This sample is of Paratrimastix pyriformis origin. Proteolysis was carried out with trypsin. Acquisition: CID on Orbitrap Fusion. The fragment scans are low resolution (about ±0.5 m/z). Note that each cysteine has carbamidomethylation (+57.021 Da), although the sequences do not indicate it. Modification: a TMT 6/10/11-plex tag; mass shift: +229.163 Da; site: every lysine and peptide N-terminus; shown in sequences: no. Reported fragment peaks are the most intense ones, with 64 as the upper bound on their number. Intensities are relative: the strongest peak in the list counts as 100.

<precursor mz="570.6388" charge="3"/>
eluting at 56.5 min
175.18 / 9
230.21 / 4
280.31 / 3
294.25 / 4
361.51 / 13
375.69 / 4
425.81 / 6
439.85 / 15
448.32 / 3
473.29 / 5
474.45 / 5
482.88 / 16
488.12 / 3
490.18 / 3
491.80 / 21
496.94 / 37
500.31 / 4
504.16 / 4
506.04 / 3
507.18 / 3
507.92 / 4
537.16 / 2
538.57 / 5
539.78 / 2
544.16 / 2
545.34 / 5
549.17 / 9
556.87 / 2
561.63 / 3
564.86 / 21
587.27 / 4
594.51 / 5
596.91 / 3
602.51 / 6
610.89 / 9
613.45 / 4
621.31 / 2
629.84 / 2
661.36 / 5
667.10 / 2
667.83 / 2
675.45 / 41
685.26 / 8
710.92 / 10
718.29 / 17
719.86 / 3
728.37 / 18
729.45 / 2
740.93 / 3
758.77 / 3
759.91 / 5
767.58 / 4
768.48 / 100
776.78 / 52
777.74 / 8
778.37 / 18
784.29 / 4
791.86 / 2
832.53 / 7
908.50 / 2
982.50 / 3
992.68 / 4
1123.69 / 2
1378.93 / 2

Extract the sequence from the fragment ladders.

Taking the precursor at m/z 570.6388 with its charge of 3+, we get a neutral mass of 1708.895 Da.

y ladder (C-terminus first), start = water + proton (19.018):
y1 175.18: +156.16 = R
y(n) 361.51: +186.33 = perhaps W, or A + D, or E + G, or S + V (order unknown)
y(n) 490.18: +128.67 = E
y(n) 621.31: +131.13 = M
y(n) 718.29: +96.98 = P
y(n) 832.53: +114.24 = N
y(n) 1123.69: +291.16 = perhaps C(+57.02) + M, or Q + Y (order unknown)
Intact peptide (MH+) less the final y ion: 586.21 = K(+229.16) with the terminal +229.16

Combined: K(291.16 Da)NPME(186.33 Da)R. These steps give only the mass of each gap.

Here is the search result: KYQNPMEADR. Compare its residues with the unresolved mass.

YQ weighs 291.122, for the gap of 291.16.
AD weighs 186.064, for the gap of 186.33.
Its calculated mass is 1708.897 Da, and the precursor gives 1708.895.

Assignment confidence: confident, 99%
Identified fragments:
  768.48 b9^2
  675.45 b7^2
  496.94 b4^2
  564.86 p-H2O^3
  718.29 y6
  439.85 b3^2
  361.51 y3
  710.92 b8^2
  610.89 b6^2
  175.18 y1
  832.53 y7
  545.34 b5^2
  473.29 y4-NH3
  992.68 b4
  490.18 y4
  621.31 y5
  1123.69 y9